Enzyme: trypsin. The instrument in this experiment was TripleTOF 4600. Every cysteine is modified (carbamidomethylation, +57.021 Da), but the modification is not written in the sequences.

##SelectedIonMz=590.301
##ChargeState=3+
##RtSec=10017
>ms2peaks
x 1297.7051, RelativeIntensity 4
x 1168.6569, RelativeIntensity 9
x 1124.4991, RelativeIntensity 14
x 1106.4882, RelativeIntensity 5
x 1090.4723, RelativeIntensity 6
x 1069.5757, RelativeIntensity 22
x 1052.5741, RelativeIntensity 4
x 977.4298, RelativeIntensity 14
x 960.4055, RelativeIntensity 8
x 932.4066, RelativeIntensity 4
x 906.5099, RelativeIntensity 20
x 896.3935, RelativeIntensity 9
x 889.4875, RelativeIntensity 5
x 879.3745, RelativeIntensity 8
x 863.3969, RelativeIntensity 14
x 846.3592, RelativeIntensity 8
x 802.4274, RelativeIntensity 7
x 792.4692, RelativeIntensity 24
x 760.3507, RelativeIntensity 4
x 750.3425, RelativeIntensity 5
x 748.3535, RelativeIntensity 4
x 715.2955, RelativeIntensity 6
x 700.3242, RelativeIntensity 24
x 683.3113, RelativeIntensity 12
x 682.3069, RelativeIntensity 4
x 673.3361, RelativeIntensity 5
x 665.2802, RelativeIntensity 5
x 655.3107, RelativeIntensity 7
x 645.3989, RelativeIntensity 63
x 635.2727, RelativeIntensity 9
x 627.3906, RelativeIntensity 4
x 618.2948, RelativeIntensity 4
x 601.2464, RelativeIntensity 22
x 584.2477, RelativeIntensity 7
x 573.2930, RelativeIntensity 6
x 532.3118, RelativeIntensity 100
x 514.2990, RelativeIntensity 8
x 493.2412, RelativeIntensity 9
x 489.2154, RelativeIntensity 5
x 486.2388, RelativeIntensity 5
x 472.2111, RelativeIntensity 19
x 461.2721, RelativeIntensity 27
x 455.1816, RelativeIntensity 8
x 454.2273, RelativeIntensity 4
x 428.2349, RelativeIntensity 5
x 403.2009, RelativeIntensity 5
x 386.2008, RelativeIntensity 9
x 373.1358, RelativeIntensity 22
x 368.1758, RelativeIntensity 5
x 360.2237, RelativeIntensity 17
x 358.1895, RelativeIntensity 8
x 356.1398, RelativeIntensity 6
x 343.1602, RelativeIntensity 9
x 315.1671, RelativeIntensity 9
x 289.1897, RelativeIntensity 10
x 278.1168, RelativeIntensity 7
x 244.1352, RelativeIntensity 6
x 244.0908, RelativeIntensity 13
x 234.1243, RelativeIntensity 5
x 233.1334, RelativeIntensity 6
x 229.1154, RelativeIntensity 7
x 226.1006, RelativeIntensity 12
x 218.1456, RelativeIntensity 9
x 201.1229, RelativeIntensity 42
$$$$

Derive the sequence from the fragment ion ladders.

Since the precursor at m/z 590.301 has charge 3+, its neutral mass is 1767.881 Da.

y series (read from the C-terminus; start 19.018, water plus a proton):
y2 218.1456: +199.1278 = a gap, perhaps A + K
y3 289.1897: +71.0441 = A
y4 360.2237: +71.0340 = A
y5 461.2721: +101.0484 = T
y6 532.3118: +71.0397 = A
y7 645.3989: +113.0871 = L/I
y8 792.4692: +147.0703 = F
y9 906.5099: +114.0407 = N
y10 1069.5757: +163.0658 = Y
y11 1168.6569: +99.0812 = V
y12 1297.7051: +129.0482 = E
Spacing between the final y ion and MH+: 471.18 = a gap, left open

b fragments, read from the N-terminus, starting with one proton (1.007):
b2 229.1154: +228.1081 = a gap, perhaps D + L/I, or E + V, or M + P
b3 343.1602: +114.0448 = N
b4 472.2111: +129.0509 = E
b5 601.2464: +129.0353 = E
b6 700.3242: +99.0778 = V
b7 863.3969: +163.0727 = Y
b8 977.4298: +114.0329 = N
b9 1124.4991: +147.0693 = F

Sequence with mass gaps: {228.1081}NEEVYNFLATAA{199.1278}. L = Leu or Ile.

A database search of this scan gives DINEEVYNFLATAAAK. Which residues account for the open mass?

- DI: calculated 228.111, observed 228.1081
- AK: calculated 199.132, observed 199.1278
Total: 1767.868 Da calculated, 1767.881 Da from the precursor.

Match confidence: confident, 99%
Annotated peaks:
y6	532.3118
y7	645.3989
a2	201.1229
y5	461.2721
b6	700.3242
y8	792.4692
internal-NEE	373.1358
y10	1069.5757
b5	601.2464
y9	906.5099
b4	472.2111
y4	360.2237
b9	1124.4991
b8	977.4298
b7	863.3969
y3	289.1897
a3	315.1671
b3	343.1602
y2	218.1456
y11	1168.6569
y6-H2O	514.2990
b4-NH3	455.1816
b8-NH3	960.4055
b7-NH3	846.3592
b2	229.1154
internal-YN	278.1168
y9-NH3	889.4875
b9-H2O	1106.4882
y12	1297.7051
y7-H2O	627.3906
b6-H2O	682.3069